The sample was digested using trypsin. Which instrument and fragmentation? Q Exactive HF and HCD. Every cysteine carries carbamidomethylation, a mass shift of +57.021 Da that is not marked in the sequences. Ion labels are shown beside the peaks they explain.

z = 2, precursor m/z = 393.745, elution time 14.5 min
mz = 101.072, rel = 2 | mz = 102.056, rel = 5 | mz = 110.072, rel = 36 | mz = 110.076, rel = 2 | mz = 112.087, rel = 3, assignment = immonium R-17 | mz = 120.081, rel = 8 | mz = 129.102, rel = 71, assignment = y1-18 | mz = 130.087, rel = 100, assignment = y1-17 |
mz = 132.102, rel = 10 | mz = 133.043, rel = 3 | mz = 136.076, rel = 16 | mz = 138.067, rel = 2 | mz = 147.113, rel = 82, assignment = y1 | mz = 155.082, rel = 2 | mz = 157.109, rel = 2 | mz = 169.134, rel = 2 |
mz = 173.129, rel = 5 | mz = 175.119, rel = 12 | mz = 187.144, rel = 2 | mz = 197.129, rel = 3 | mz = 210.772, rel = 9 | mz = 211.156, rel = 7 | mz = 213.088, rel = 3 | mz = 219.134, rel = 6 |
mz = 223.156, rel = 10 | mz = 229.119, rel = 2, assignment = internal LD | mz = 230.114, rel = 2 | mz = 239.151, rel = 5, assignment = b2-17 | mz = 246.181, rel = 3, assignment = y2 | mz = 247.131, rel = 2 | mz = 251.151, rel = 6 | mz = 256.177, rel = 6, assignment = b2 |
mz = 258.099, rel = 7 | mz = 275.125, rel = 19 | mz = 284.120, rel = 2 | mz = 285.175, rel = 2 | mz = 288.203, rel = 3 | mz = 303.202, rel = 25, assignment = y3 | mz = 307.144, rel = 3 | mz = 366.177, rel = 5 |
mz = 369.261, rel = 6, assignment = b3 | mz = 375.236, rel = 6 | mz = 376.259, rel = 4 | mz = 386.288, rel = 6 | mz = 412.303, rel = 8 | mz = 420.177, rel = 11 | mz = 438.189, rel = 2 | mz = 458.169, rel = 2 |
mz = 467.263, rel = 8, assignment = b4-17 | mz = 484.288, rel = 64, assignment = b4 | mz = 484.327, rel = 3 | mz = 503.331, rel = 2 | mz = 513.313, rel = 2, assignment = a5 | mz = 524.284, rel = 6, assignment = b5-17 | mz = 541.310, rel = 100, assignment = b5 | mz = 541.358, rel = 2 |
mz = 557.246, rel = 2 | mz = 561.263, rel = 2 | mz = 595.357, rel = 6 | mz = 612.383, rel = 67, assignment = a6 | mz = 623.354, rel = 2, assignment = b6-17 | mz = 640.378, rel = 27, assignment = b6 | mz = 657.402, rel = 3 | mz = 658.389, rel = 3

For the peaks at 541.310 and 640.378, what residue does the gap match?
The separation is 99.068, consistent with valine (V) at residue mass 99.068.

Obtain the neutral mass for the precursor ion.
Taking the proton mass 1.00728 off the m/z and then multiplying by 2 gives 785.475 Da.

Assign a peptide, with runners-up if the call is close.
1. RVLDGVK (95%)